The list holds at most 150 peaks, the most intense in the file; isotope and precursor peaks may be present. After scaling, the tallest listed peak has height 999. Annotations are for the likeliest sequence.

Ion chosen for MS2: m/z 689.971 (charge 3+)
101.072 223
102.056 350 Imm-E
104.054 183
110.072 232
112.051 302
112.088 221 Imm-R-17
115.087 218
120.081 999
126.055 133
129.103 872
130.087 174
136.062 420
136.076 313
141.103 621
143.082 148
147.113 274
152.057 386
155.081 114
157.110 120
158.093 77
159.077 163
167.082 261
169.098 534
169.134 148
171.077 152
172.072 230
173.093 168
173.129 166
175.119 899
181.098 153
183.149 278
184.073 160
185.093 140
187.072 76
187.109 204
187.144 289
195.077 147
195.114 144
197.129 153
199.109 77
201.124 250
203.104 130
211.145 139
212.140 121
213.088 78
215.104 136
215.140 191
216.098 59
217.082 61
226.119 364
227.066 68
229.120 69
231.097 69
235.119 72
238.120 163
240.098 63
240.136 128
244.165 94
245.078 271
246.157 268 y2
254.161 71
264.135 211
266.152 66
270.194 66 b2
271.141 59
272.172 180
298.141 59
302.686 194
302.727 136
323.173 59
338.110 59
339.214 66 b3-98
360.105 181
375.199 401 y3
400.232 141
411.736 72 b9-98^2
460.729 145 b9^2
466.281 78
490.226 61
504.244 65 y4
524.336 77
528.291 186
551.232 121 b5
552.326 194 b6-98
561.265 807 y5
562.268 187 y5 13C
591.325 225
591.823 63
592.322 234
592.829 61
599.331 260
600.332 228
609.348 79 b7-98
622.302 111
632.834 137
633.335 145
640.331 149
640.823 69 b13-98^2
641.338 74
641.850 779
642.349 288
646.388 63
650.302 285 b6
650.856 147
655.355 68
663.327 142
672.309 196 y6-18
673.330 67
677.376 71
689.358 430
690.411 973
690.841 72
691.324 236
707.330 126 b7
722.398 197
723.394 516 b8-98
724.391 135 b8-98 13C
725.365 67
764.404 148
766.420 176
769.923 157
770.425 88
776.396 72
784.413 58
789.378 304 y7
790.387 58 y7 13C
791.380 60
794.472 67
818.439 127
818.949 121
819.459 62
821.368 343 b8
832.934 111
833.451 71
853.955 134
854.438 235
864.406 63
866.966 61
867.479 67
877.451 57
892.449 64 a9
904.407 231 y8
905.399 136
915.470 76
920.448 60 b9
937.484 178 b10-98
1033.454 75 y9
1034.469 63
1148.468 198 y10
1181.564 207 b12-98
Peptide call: RIS[Phospho]GGVGNVDEDVEGEERA
How sure: high
Calculated monoisotopic mass: 2066.8906 Da | Bonds covered: 13 of 18 | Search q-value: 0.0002 | From protein: Ca2+-modulated nonselective cation channel polycystin (NCU05386, V5IQY6) | Location: 463-481 | Taxon: Neurospora crassa

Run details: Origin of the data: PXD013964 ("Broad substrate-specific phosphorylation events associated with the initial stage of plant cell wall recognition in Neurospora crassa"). The biological material was derived from Neurospora crassa. Recorded for this sample: strain: FGSC 2489; genotype: wild type; medium: Vogel's salts, pre-grown on 2% sucrose; treatment: cellobiose; dose: 0.5%; time: 2 minute; extract: IMAC phosphopeptide enrichment. Digestion: trypsin. Note that the instrument was Q Exactive.